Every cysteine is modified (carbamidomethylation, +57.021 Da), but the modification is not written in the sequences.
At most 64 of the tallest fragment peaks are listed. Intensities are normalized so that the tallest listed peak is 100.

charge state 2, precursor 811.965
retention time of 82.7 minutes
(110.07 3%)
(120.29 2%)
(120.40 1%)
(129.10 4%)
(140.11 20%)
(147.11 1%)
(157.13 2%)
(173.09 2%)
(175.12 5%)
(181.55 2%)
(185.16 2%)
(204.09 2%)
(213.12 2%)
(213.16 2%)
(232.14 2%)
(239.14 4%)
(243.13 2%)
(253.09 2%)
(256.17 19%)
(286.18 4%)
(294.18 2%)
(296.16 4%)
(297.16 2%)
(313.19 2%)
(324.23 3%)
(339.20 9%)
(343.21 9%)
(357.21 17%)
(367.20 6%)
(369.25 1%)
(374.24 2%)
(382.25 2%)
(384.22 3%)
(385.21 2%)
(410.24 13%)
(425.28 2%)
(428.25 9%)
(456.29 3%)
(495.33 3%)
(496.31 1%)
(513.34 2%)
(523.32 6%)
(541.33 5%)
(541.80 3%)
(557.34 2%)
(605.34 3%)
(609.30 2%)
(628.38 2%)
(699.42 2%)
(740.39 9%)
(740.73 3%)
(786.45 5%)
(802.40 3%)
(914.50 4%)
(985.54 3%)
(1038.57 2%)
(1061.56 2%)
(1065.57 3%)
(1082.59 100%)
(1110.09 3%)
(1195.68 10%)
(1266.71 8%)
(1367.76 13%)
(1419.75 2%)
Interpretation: AK(+56.03)TALPAQSAATLPAR
P(correct): 90%
Modified residues: propionylation on K2
Formula: C71H123N21O22
Monoisotopic mass: 1621.9152 Da
Backbone bonds with an ion: 13 of 15
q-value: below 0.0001
Residues whose order the peaks leave open: A1-K2, P14-A15
What each peak is:
(110.07 3%) = unknown
(120.29 2%) = unknown
(120.40 1%) = unknown
(129.10 4%) = unknown
(140.11 20%) = unknown
(147.11 1%) = unknown
(157.13 2%) = unknown
(173.09 2%) = internal TA
(175.12 5%) = y1
(181.55 2%) = unknown
(185.16 2%) = unknown
(204.09 2%) = unknown
(213.12 2%) = unknown
(213.16 2%) = unknown
(232.14 2%) = unknown
(239.14 4%) = b2-NH3
(243.13 2%) = unknown
(253.09 2%) = unknown
(256.17 19%) = b2
(286.18 4%) = internal K(+56.03)T
(294.18 2%) = unknown
(296.16 4%) = unknown
(297.16 2%) = internal PAQ
(313.19 2%) = unknown
(324.23 3%) = unknown
(339.20 9%) = b3-H2O
(343.21 9%) = y3
(357.21 17%) = b3
(367.20 6%) = unknown
(369.25 1%) = unknown
(374.24 2%) = unknown
(382.25 2%) = unknown
(384.22 3%) = unknown
(385.21 2%) = unknown
(410.24 13%) = b4-H2O
(425.28 2%) = unknown
(428.25 9%) = b4
(456.29 3%) = y4
(495.33 3%) = unknown
(496.31 1%) = unknown
(513.34 2%) = a5
(523.32 6%) = b5-H2O
(541.33 5%) = b5
(541.80 3%) = y11²⁺
(557.34 2%) = y5
(605.34 3%) = unknown
(609.30 2%) = unknown
(628.38 2%) = y6
(699.42 2%) = y7
(740.39 9%) = unknown
(740.73 3%) = unknown
(786.45 5%) = y8
(802.40 3%) = unknown
(914.50 4%) = y9
(985.54 3%) = y10
(1038.57 2%) = unknown
(1061.56 2%) = unknown
(1065.57 3%) = y11-NH3
(1082.59 100%) = y11
(1110.09 3%) = unknown
(1195.68 10%) = y12
(1266.71 8%) = y13
(1367.76 13%) = y14
(1419.75 2%) = unknown

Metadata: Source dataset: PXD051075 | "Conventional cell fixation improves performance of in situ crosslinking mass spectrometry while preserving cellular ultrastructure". Species listed for the study: Escherichia coli and Homo sapiens. Experimental condition: strain: A549; material: cells; treatment: no fixation; dose: 1 mM labeling reagent; time: 30 min labeling; medium: Ham's F-12K with 10% FBS. The protease used was trypsin. The peptide ions were fragmented by HCD; the mass spectrometer was Orbitrap Eclipse.